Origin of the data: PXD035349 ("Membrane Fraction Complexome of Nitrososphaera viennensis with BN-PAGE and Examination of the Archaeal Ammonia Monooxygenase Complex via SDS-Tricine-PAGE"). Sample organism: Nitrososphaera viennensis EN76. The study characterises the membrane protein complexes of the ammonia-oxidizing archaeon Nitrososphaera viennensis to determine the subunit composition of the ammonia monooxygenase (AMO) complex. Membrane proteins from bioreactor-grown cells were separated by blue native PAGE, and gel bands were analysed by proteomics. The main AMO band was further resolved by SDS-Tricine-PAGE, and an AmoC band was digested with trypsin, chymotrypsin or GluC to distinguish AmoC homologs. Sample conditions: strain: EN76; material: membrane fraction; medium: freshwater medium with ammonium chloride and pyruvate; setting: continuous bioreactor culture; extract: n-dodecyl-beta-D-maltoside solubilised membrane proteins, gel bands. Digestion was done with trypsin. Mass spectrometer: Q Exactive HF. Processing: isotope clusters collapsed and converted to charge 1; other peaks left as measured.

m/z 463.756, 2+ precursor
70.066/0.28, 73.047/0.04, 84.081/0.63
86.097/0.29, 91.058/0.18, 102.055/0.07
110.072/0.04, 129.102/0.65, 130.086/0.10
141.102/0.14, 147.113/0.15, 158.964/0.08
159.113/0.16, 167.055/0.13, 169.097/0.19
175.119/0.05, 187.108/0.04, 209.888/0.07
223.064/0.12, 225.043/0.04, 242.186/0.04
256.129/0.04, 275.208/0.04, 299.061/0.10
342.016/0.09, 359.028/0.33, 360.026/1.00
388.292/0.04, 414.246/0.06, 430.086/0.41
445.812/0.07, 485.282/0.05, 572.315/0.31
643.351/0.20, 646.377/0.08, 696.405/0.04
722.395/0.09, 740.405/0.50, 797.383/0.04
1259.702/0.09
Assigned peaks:
mz,ion
70.066,imm. P
159.113,a2
169.097,b2-H2O
175.119,y1
187.108,b2
256.129,PAS internal
414.246,y4
485.282,y5
572.315,y6
643.351,y7
722.395,y8-H2O
740.405,y8
Putative peptide: SVPASAAPAR
Match confidence: 0.99
Other contenders: none
PTMs: none | Chemical formula: C39H67N13O13 | Theoretical neutral mass: 925.4981 Da | Cleavages seen: 6 of 9 | Neutral mass: 925.497 Da